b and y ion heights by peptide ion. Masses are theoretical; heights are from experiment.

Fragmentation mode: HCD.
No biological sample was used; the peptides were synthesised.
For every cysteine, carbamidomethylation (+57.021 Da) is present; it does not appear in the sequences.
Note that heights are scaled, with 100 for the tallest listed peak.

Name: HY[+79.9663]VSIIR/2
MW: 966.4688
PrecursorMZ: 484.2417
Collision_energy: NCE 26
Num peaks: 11
175.119 38 y1
288.203 11 y2
381.096 58 b2
401.287 4 y3
480.164 10 b3
488.319 19 y4
567.196 5 b4
587.388 75 y5
680.280 18 b5
793.364 15 b6
830.417 100 y6

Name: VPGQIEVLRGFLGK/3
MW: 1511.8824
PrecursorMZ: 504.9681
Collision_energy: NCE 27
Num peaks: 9
197.128 8 b2
204.134 4 y2
445.285 4 y8++
509.806 8 y9++
566.348 15 y10++
630.377 12 y11++
658.888 88 y12++
683.896 8 b13++
707.414 100 y13++

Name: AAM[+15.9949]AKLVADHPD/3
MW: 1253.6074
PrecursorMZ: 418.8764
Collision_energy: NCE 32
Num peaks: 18
134.045 4 y1
143.081 20 b2
231.098 100 y2
290.117 14 b3
361.154 9 b4
368.156 12 y3
447.738 5 y8++
483.183 7 y4
483.256 5 y9++
489.249 5 b5
554.221 41 y5
556.774 9 y10++
592.292 8 y11++
602.333 14 b6
653.289 23 y6
766.373 19 y7
894.468 5 y8
965.505 5 y9

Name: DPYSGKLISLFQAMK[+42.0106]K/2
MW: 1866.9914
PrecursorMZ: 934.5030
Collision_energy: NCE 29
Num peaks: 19
213.087 12 b2
317.218 59 y2
376.150 16 b3
448.259 35 y3
463.182 26 b4
519.296 15 y4
647.354 35 y5
648.299 10 b6
746.931 13 y13++
761.383 28 b7
794.423 15 y6
828.463 8 y14++
874.467 12 b8
876.990 100 y15++
907.507 15 y7
994.539 62 y8
1107.623 50 y9
1220.707 36 y10
1492.856 9 y13

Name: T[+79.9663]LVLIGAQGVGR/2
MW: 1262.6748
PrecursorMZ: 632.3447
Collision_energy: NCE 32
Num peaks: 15
175.119 4 y1
232.140 5 y2
295.105 7 b2
379.219 3 y8++
388.230 8 y4
394.174 29 b3
435.761 2 y9++
507.258 3 b4
516.289 6 y5
587.326 12 y6
644.347 100 y7
757.432 57 y8
870.516 98 y9
969.584 14 y10
1082.668 5 y11

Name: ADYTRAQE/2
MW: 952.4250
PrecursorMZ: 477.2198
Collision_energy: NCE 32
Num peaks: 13
148.060 16 y1
187.071 26 b2
276.119 2 y2
350.135 2 b3
384.188 3 y6++
441.701 3 y7++
451.182 2 b4
503.257 22 y4
604.305 73 y5
607.283 12 b5
767.368 100 y6
806.379 10 b7
882.395 32 y7

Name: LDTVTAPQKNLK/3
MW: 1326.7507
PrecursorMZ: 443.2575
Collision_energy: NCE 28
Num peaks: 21
147.113 8 y1
229.118 43 b2
260.197 3 y2
330.166 6 b3
364.227 49 y6++
374.240 5 y3
399.745 15 y7++
450.269 46 y8++
499.803 34 y9++
502.335 6 y4
530.282 2 b5
534.788 1 b10++
550.327 85 y10++
607.841 100 y11++
630.393 3 y5
727.446 64 y6
798.483 19 y7
899.531 46 y8
954.525 2 b9
998.599 2 y9
1068.568 3 b10

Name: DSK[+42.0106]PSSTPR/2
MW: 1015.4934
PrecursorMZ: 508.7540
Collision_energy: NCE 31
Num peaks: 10
203.066 1 b2
272.172 2 y2
322.672 5 y6++
373.172 14 b3
373.219 1 y3
407.725 9 y7++
460.251 2 y4
547.283 5 y5
644.336 100 y6
814.442 2 y7

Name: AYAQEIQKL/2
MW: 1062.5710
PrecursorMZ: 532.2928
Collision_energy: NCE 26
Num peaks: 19
132.102 6 y1
235.108 57 b2
260.197 28 y2
306.145 15 b3
379.724 4 y6++
388.255 11 y3
415.243 9 y7++
434.203 5 b4
466.745 3 b8++
496.774 12 y8++
501.340 11 y4
563.246 11 b5
630.382 25 y5
676.330 9 b6
758.441 27 y6
804.389 9 b7
829.478 100 y7
932.484 3 b8
992.541 4 y8

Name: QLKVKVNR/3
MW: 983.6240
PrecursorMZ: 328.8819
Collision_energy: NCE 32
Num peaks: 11
175.119 33 y1
194.619 2 y3++
258.666 9 y4++
289.162 66 y2
308.200 7 y5++
372.248 12 y6++
388.230 100 y3
428.790 3 y7++
516.325 55 y4
615.394 30 y5
743.489 3 y6

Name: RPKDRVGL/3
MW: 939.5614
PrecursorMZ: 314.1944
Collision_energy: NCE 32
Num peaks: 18
127.584 2 b2++
132.102 39 y1
189.123 18 y2
249.145 4 b4++
254.161 86 b2
288.192 3 y3
327.196 72 b5++
344.211 3 y6++
376.730 4 b6++
382.256 8 b3
392.737 4 y7++
405.241 32 b7++
444.293 42 y4
497.283 30 b4
559.320 100 y5
653.384 6 b5
687.415 21 y6
784.468 4 y7

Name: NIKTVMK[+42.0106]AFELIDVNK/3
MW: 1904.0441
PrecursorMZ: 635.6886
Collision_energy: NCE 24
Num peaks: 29
147.113 7 y1
228.134 18 b2
261.156 20 y2
351.213 2 y6++
360.224 15 y3
429.249 68 b7++
464.768 67 b8++
475.251 37 y4
489.269 28 y8++
524.787 3 y9++
538.302 17 b9++
556.345 9 b5
588.335 69 y5
602.823 45 b10++
609.840 9 y10++
659.365 13 b11++
675.360 2 y11++
687.386 19 b6
701.419 100 y6
773.421 4 b13++
830.462 86 y7
839.466 39 y14++
857.491 27 b7
928.528 75 b8
977.530 80 y8
1048.567 40 y9
1075.597 13 b9
1204.639 16 b10
1317.724 3 b11

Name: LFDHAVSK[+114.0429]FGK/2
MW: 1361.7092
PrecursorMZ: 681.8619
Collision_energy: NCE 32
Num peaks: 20
147.113 28 y1
204.134 67 y2
261.160 80 b2
351.203 36 y3
376.187 9 b3
494.272 72 y8++
513.246 21 b4
551.786 60 y9++
584.283 61 b5
593.341 21 y4
625.320 55 y10++
680.373 78 y5
683.351 36 b6
770.383 20 b7
779.441 66 y6
850.478 100 y7
987.537 22 y8
1012.521 15 b8
1102.564 34 y9
1159.589 12 b9